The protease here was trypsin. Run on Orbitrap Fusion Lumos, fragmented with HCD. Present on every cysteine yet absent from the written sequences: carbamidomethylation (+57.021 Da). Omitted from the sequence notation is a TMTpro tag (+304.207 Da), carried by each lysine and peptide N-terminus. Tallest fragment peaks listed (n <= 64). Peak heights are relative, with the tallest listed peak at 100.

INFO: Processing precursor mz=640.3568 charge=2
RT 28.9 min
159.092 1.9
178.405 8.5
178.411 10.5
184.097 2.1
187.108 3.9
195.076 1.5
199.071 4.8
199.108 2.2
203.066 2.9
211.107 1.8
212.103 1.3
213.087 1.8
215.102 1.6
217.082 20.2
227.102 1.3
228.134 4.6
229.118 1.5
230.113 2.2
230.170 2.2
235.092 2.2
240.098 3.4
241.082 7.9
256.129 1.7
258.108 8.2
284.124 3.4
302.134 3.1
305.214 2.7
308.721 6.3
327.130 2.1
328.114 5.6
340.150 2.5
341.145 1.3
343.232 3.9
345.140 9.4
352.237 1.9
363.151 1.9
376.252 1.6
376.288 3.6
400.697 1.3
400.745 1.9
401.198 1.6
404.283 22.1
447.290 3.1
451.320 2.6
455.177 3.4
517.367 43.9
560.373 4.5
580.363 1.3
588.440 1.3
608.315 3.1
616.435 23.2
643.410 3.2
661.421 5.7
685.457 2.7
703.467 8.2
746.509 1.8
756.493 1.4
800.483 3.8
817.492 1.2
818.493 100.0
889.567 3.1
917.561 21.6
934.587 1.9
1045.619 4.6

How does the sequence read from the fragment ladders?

Converting the precursor at m/z 640.3568 (2+) to neutral mass gives 1278.699 Da.

b ladder, starting at 1.007 for a proton, read from the N-terminus:
b1 404.283: +403.276 = V with the terminal +304.21
b2 517.367: +113.084 = L/I
b3 616.435: +99.068 = V
b4 703.467: +87.032 = S
b5 818.493: +115.026 = D
b6 917.561: +99.068 = V
b7 1045.619: +128.058 = Q
Difference between MH+ less water and the last b ion: 216.08 = a mass that would fit D + T, or E + S

What the steps support is VLVSDVQ<216.08>; they leave the rest open. L stands for leucine or isoleucine, which have the same mass.

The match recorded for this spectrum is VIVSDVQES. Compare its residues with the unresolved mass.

- ES: calculated 216.075, observed 216.08
Total: 1278.699 Da calculated, 1278.699 Da from the precursor.

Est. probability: 0.99
Annotation: int(VS) 187.108, int(SD) 203.066, int(DV) 215.102, y2-H2O 217.082, int(VQ) 228.134, int(QE-CO) 230.113, y2 235.092, int(QE-H2O) 240.098, int(QE) 258.108, int(VSD-H2O) 284.124, int(VSD) 302.134, cleaved tag 305.214, y3-H2O 345.140, y3 363.151, a1 376.288, b1 404.283, b2 517.367, a3 588.440, b3 616.435, b4-H2O 685.457, b4 703.467, b5-H2O 800.483, b5 818.493, a6 889.567, b6 917.561, b7 1045.619